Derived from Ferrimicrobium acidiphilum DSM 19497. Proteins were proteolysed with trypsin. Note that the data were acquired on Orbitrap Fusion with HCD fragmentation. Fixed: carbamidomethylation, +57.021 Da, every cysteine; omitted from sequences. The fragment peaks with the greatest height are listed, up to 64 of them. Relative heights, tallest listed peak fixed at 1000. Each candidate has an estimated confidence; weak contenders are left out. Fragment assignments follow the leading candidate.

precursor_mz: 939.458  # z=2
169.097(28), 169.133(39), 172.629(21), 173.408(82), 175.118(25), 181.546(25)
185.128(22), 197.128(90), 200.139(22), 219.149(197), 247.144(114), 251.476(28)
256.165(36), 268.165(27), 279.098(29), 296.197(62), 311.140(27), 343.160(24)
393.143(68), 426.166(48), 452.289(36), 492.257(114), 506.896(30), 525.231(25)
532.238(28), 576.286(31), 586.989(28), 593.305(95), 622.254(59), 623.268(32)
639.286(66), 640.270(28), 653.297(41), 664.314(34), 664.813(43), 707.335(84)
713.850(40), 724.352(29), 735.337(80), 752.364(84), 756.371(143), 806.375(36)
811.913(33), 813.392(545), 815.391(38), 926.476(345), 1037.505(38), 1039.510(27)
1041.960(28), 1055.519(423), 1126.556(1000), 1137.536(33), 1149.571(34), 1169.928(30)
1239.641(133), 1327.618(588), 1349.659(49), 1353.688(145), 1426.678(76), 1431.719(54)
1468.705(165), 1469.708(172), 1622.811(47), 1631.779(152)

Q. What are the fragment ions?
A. 175.118 is y1, 492.257 is y4, 593.305 is y5, 756.371 is y6, 813.392 is y7, 926.476 is y8, 1055.519 is y9, 1126.556 is y10, 1239.641 is y11, 1353.688 is y12, 1468.705 is y13, 1631.779 is y14, 247.144 is b2, 525.231 is b4, 639.286 is b5, 752.364 is b6, 576.286 is y5-17, 1037.505 is y9-18, 622.254 is b5-17, 735.337 is b6-17, 806.375 is b7-17, 219.149 is a2, 279.098 is int(YD), 311.140 is int(FY), 343.160 is int(DNI), 393.143 is int(YDN), 426.166 is int(FYD), 1469.708 is y13 iso1

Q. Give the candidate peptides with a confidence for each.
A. VFYDNIAELGYTGPYR
ID confidence: very strong
Probable second peptide in the scan: ALAPVVPSEEEFSYALR (2+, m/z 939.49): 185.128 is b2, 256.165 is b3, 452.289 is b5, 1327.618 is y11, 1622.811 is y14